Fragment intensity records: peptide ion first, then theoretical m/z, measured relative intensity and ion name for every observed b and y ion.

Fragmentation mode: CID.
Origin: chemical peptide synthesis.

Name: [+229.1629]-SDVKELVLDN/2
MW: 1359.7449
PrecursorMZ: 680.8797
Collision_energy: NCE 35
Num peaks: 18
248.088 4 y_2
394.721 4 b_5 2+
451.263 14 b_6 2+
460.240 2 y_4
465.269 26 y_8 2+
500.797 19 b_7 2+
522.782 21 y_9 2+
531.298 2 b_3
557.339 49 b_8 2+
573.324 5 y_5
614.853 100 b_9 2+
659.393 30 b_4
702.367 2 y_6
901.519 4 b_6
929.530 5 y_8
1000.588 4 b_7
1044.557 2 y_9
1113.672 5 b_8

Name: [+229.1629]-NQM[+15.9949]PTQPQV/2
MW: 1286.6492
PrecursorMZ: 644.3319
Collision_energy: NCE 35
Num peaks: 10
343.198 71 y_3
344.213 15 b_1
471.256 3 y_4
472.272 3 b_2
572.304 1 y_5
619.307 11 b_3
669.357 9 y_6
816.392 1 y_7
817.408 5 b_5
945.466 100 b_6

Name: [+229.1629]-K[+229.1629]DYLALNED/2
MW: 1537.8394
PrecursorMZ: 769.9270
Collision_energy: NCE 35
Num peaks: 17
377.130 38 y_3
489.805 28 b_4 2+
490.214 22 y_4
525.323 72 b_5 2+
561.251 5 y_5
581.865 64 b_6 2+
587.428 7 b_1
638.887 100 b_7 2+
674.336 7 y_6
702.455 60 b_2
703.408 91 b_8 2+
837.399 10 y_7
865.518 9 b_3
978.602 14 b_4
1049.640 21 b_5
1162.724 26 b_6
1276.767 5 b_7

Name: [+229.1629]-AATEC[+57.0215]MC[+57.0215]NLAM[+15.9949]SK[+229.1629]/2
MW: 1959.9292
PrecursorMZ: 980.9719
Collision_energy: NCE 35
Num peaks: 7
602.335 100 b_4
681.380 50 y_4
762.365 50 b_5
893.406 50 b_6
1280.563 100 b_9
1351.601 100 b_10
1359.609 50 y_9

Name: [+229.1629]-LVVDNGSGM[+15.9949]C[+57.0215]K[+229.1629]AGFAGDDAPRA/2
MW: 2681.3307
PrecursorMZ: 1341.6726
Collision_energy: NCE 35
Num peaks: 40
414.246 94 y_4
442.323 13 b_2
529.273 70 y_5
541.391 13 b_3
644.300 2 y_6
656.418 100 b_4
701.321 17 y_7
702.875 2 y_12 2+
770.461 11 b_5
772.358 17 y_8
827.482 6 b_6
882.463 4 b_13 2+
914.514 9 b_7
919.427 9 y_9
956.946 4 y_17 2+
971.536 6 b_8
976.448 34 y_10
991.516 6 b_15 2+
1013.967 70 y_18 2+
1047.485 26 y_11
1071.481 8 y_19 2+
1077.540 4 b_17 2+
1118.571 4 b_9
1121.015 9 y_20 2+
1135.053 8 b_18 2+
1170.572 17 b_19 2+
1219.098 2 b_20 2+
1278.602 15 b_10
1297.149 19 b_21 2+
1404.743 9 y_12
1564.774 11 y_13
1635.860 8 b_11
1706.897 13 b_12
1711.809 2 y_14
1763.918 4 b_13
1768.831 6 y_15
1855.863 4 y_16
1910.987 4 b_14
1912.884 8 y_17
1982.024 4 b_15

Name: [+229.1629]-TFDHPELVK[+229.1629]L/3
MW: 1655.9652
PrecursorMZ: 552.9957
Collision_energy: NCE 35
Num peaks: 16
365.690 12 b_4 2+
414.216 2 b_5 2+
464.307 100 y_6 2+
478.286 2 b_2
478.737 46 b_6 2+
489.360 34 y_2
532.837 4 y_7 2+
535.279 18 b_7 2+
584.814 9 b_8 2+
588.428 29 y_3
590.350 1 y_8 2+
593.313 26 b_3
701.512 35 y_4
730.372 78 b_4
830.555 8 y_5
927.608 7 y_6